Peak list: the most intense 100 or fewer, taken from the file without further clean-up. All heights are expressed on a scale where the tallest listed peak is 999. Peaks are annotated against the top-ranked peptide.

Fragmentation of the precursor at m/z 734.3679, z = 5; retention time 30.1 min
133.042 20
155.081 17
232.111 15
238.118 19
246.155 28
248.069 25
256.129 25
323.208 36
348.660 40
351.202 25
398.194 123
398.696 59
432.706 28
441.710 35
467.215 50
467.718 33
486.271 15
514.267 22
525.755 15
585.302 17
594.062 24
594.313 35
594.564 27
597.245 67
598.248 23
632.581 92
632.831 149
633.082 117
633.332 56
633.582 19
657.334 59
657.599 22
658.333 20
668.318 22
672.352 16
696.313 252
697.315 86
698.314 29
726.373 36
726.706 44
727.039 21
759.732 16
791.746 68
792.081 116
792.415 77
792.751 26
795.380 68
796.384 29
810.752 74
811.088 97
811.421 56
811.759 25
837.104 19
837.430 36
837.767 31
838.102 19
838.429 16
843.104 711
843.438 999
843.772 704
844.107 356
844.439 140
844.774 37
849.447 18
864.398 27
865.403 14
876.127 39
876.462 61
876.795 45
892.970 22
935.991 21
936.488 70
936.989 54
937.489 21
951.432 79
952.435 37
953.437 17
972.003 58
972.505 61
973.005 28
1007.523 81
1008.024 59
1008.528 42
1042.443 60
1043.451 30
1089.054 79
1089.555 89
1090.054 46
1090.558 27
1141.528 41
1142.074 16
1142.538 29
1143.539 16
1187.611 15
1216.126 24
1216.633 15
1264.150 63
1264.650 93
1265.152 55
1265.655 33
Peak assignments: [(843.438, "y_24^3+ isotope"), (843.104, "y_24^3+"), (843.772, "y_24^3+ 2nd isotope"), (844.107, "y_24^3+ 3rd isotope"), (696.313, "b_8"), (792.081, "y_22^3+ isotope"), (811.088, "y_23^3+ isotope"), (1264.650, "y_24^2+ isotope"), (1089.555, "y_20^2+ isotope"), (697.315, "b_8 isotope"), (1007.523, "y_19^2+"), (1089.054, "y_20^2+"), (792.415, "y_22^3+ 2nd isotope"), (810.752, "y_23^3+"), (936.488, "y_17^2+"), (795.380, "b_9"), (791.746, "y_22^3+"), (597.245, "b_7"), (1264.150, "y_24^2+"), (972.505, "y_18^2+ isotope"), (876.462, "y_25^3+ isotope"), (1042.443, "b_11"), (1008.024, "y_19^2+ isotope"), (657.334, "y_6"), (972.003, "y_18^2+"), (811.421, "y_23^3+ 2nd isotope"), (1265.152, "y_24^2+ 2nd isotope"), (936.989, "y_17^2+ isotope"), (1090.054, "y_20^2+ 2nd isotope"), (876.795, "y_25^3+ 2nd isotope"), (726.706, "y_20^3+ isotope"), (1008.528, "y_19^2+ 2nd isotope"), (876.127, "y_25^3+"), (726.373, "y_20^3+"), (1265.655, "y_24^2+ 3rd isotope"), (1043.451, "b_11 isotope"), (698.314, "b_8 2nd isotope"), (796.384, "b_9 isotope"), (246.155, "y_2"), (973.005, "y_18^2+ 2nd isotope"), (1090.558, "y_20^2+ 3rd isotope"), (864.398, "b_10-H2O"), (792.751, "y_22^3+ 3rd isotope"), (811.759, "y_23^3+ 3rd isotope"), (248.069, "internal SC[Carbamidomethyl]"), (351.202, "internal VPGP"), (598.248, "b_7 isotope"), (892.970, "y_16^2+"), (668.318, "a_8"), (514.267, "internal PGPVY"), (937.489, "y_17^2+ 2nd isotope"), (727.039, "y_20^3+ 2nd isotope"), (133.042, "a_1"), (658.333, "y_6 isotope"), (849.447, "y_15^2+"), (585.302, "internal PGPVYA"), (155.081, "internal PG"), (865.403, "b_10-H2O isotope")]
Rank 1: C[Carbamidomethyl]PGGGPAVVSC[Carbamidomethyl]VPGPVYAASSGQKKQQQSKPQGEAR - highly likely
PTMs: carbamidomethylation on C1 and carbamidomethylation on C11 | Cleavages seen: 15 of 35 | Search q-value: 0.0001 | Precursor neutral mass: 3666.803 Da | Order not shown by the fragments: C1-A7, S10-C11, P15-V16, G22-K30, P31-E34, A35-R36

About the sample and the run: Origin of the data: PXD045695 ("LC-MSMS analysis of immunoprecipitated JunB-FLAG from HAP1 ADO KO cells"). The sample material stems from Homo sapiens. Sample details: strain: HAP1; material: cells; genotype: ADO knockout, transfected with JUNB-FLAG plasmid; health: chronic myelogenous leukemia derived cell line; treatment: non-targeting control siRNA; dose: 25 nM siRNA; medium: IMDM; extract: JUNB-FLAG immunoprecipitation (Flag-Trap), Arg-C digest. These are HCD spectra acquired on Orbitrap Eclipse.